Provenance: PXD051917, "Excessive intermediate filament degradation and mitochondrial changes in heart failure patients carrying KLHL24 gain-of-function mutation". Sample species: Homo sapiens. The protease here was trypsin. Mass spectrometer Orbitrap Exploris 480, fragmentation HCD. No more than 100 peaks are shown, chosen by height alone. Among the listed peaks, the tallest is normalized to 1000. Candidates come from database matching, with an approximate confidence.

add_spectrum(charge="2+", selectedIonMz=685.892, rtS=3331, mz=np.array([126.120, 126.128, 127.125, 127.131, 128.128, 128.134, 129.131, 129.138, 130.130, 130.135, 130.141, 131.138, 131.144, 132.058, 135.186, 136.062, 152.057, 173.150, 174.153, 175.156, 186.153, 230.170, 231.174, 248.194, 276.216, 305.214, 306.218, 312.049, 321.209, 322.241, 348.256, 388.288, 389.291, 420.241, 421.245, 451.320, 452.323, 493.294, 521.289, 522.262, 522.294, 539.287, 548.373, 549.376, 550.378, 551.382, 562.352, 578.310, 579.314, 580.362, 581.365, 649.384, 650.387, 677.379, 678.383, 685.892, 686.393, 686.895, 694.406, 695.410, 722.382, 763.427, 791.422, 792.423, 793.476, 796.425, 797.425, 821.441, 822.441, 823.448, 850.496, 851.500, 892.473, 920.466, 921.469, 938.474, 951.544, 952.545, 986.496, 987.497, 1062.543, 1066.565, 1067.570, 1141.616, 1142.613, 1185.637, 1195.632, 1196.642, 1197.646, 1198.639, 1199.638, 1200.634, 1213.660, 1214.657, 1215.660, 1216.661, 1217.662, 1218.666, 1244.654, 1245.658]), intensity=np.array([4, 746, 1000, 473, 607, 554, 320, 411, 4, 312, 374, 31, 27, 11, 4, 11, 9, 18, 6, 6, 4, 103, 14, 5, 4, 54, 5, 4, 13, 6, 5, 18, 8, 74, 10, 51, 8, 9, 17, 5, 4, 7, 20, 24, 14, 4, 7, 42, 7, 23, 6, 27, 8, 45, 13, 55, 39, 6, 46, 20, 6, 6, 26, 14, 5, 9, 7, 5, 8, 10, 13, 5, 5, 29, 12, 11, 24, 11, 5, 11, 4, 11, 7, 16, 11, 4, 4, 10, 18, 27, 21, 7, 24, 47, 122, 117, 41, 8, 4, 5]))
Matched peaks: 126.120 tag reporter; 126.128 tag reporter; 127.125 tag reporter; 127.131 tag reporter; 128.128 tag reporter; 128.134 tag reporter; 129.131 tag reporter; 129.138 tag reporter; 130.130 tag reporter; 130.135 tag reporter; 130.141 tag reporter; 131.138 tag reporter; 131.144 tag reporter; 305.214 whole tag; 306.218 whole tag isotope; 420.241 b1; 421.245 b1 isotope; 451.320 y1; 452.323 y1 isotope; 493.294 a2; 521.289 b2; 522.294 b2 isotope; 562.352 y2-H2O; 578.310 b3; 579.314 b3 isotope; 580.362 y2; 581.365 y2 isotope; 649.384 a4; 650.387 a4 isotope; 677.379 b4; 678.383 b4 isotope; 685.892 prec 2+; 686.393 prec 2+ isotope; 686.895 prec 2+ 2nd isotope; 694.406 y3; 695.410 y3 isotope; 763.427 a5; 791.422 b5; 792.423 b5 isotope; 793.476 y4; 850.496 y5; 851.500 y5 isotope; 892.473 a6; 920.466 b6; 921.469 b6 isotope; 951.544 y6; 952.545 y6 isotope
Leading candidate: [+304.2071]-DTGVNEK[+304.2071]
Reliability: very high
Molecular formula: C46[13C]14H101N11[15N]4O20
Taxon: Homo sapiens
Residues whose order the peaks leave open: none